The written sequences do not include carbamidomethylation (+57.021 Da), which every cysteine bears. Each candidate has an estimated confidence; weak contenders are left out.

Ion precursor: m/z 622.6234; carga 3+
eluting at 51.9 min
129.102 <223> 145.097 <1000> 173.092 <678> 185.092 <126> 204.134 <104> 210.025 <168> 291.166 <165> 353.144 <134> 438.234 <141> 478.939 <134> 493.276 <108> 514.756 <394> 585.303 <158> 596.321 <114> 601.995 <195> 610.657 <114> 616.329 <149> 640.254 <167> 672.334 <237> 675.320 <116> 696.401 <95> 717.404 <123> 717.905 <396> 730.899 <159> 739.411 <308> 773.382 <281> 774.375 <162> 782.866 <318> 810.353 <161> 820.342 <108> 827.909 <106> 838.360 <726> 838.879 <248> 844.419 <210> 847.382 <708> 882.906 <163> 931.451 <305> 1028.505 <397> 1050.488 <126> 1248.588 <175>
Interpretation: unidentified

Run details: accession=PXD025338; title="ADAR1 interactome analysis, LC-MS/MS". Sample organism: Homo sapiens. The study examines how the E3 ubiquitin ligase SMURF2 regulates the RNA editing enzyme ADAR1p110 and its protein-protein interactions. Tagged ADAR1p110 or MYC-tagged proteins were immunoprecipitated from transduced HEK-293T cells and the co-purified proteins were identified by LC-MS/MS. Conditions of this sample: strain: HEK-293T; material: cells. Digestion enzyme: trypsin. MS instrument: Q Exactive | fragmentation: HCD.